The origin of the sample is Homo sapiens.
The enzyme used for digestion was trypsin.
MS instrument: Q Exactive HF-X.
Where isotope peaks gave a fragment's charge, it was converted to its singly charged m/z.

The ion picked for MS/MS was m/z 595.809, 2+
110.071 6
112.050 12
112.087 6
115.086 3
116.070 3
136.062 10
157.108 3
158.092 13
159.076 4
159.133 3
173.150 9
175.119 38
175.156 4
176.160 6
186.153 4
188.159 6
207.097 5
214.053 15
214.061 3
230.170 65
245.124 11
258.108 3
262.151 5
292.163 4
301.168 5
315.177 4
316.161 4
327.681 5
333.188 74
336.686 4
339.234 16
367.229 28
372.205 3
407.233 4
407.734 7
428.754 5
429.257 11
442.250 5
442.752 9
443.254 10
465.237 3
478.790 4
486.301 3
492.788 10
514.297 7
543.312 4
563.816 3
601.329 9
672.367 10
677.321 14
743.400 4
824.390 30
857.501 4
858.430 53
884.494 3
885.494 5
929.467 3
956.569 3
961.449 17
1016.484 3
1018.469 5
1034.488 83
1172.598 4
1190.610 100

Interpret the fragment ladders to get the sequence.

Precursor neutral mass is 1189.603 Da (m/z 595.809, charge state 2+).

y series, C-terminal residue first, counted from water plus a proton (19.018):
y1 175.119: +156.101 = R
y2 262.151: +87.032 = S
y3 333.188: +71.037 = A
y 677.321: +344.133 = an unresolved gap
y 824.390: +147.069 = F
Step from the final y ion to the whole peptide (MH+): 366.22 = H with the terminal +229.16

b ions, from the N-terminus, starting at a proton (1.007):
b1 367.229: +366.222 = H with the terminal +229.16
b2 514.297: +147.068 = F
b3 601.329: +87.032 = S
b4 672.367: +71.038 = A
b5 743.400: +71.033 = A
b6 858.430: +115.030 = D
b7 929.467: +71.037 = A
Final b -> MH+ less water: 243.13 = maybe R + S; order not shown

The matching sequence is [TMT6plex]-HFSAADASR, which has a calculated mass of 1189.604 Da.

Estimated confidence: firm
Explained peaks: 110.071 = imm. H, 112.087 = imm. R-17, 157.108 = y1-18, 158.092 = y1-17, 159.076 = internal SA, 175.119 = y1, 230.170 = cleaved tag, 245.124 = y2-17, 258.108 = internal AAD, 262.151 = y2, 315.177 = y3-18, 316.161 = y3-17, 327.681 = b4-18^2+, 333.188 = y3, 336.686 = b4^2+, 339.234 = a1, 367.229 = b1, 372.205 = b5^2+, 465.237 = b7^2+, 486.301 = a2, 514.297 = b2, 601.329 = b3, 672.367 = b4, 677.321 = y7, 743.400 = b5, 824.390 = y8, 858.430 = b6, 929.467 = b7, 1190.610 = prec